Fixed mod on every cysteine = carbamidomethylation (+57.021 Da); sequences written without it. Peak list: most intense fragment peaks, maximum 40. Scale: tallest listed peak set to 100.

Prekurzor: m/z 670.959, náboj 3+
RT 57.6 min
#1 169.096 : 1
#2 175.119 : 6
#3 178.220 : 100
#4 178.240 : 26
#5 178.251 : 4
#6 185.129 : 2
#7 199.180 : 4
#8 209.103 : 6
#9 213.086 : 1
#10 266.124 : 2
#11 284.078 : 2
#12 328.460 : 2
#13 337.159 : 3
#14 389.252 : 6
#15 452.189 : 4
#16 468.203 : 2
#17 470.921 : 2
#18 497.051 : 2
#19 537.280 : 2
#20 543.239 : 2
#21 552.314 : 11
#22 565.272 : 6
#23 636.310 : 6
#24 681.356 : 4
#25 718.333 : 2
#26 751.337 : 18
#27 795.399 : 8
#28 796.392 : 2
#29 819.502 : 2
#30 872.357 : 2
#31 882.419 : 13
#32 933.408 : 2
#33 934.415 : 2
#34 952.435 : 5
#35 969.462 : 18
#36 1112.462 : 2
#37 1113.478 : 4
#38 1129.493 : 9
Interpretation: AHQDLADMCSSNEYTLR - 0.99
Mods: only the fixed ones | Elemental formula: C81H127N25O31S2 | Calculated monoisotopic mass: 2009.8571 Da | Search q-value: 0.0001 | Neutral mass: 2009.855 Da | Order not shown by the fragments: A1-H2, T15-L16
Annotated peaks: y1 175.119, LA internal 185.129, b2 209.103, HQ internal 266.124, b3 337.159, y3 389.252, b4 452.189, a5 537.280, y4 552.314, b5 565.272, b6 636.310, y5 681.356, b7 751.337, y6 795.399, y8-NH3 952.435, y8 969.462, y9-NH3 1112.462, y9 1129.493

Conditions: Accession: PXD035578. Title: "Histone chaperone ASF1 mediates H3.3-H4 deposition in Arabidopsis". The sample was sourced from Arabidopsis thaliana. Conditions of this sample: strain: Col-0; method: IP-MS, 140 min gradient, Orbitrap. Proteins were cut into peptides with trypsin. Fragmentation mode: HCD.